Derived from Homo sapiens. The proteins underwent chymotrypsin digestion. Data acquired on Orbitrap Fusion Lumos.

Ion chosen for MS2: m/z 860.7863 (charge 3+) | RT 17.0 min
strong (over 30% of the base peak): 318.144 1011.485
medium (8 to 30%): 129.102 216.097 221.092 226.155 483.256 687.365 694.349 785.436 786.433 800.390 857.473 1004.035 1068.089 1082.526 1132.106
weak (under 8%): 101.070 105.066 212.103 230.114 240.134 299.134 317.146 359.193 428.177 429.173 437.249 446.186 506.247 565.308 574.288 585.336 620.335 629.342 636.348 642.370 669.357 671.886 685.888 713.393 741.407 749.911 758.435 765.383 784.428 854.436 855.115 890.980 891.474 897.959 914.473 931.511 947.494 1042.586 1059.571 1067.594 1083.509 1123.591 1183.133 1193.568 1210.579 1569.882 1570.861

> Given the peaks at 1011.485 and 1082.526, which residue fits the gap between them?
The gap equals 71.041 and corresponds to alanine (A), which has a residue mass of 71.037.

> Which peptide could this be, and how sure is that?
SQTEKLVAGKSQIQAPNPKQEPW[Oxidation]
Posterior probability: 90%

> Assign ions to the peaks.
101.070 imm(Q), 212.103 int(PN), 216.097 b2, 221.092 y1, 226.155 int(PK), 230.114 int(QT), 299.134 b3-18, 317.146 b3, 318.144 y2, 359.193 int(TEK), 428.177 b4-18, 429.173 y3-18, 437.249 int(PNPK), 446.186 b4, 483.256 int(PKQE), 506.247 y8^2, 565.308 b11^2, 574.288 b5, 620.335 b12-18^2, 629.342 b12^2, 669.357 b6-18, 685.888 b13^2, 687.365 b6, 694.349 int(PNPKQE), 741.407 b14-17^2, 749.911 b14^2, 758.435 a7, 785.436 b15^2, 786.433 b7, 800.390 y6, 855.115 prec-17^3, 857.473 b8, 890.980 b17^2, 891.474 b17^2 iso1, 897.959 y16^2, 947.494 y17^2, 1004.035 y18^2, 1011.485 y8, 1042.586 b10, 1059.571 y19-17^2, 1067.594 b20^2, 1068.089 y19^2, 1082.526 y9, 1123.591 b21-17^2, 1132.106 b21^2, 1183.133 y21^2, 1193.568 y10-17, 1210.579 y10

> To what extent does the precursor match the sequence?
The error is +1.0 ppm relative to the theoretical m/z of 860.7854.

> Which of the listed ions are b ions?
b2, b3, b4, b5, b6, b7, b8, b10, b11, b12, b13, b14, b15, b17, b20 and b21.

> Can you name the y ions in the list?
y1, y2, y6, y8, y9, y10, y16, y17, y18, y19 and y21.

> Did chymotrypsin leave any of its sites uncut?
Count: 1. Location: after L6.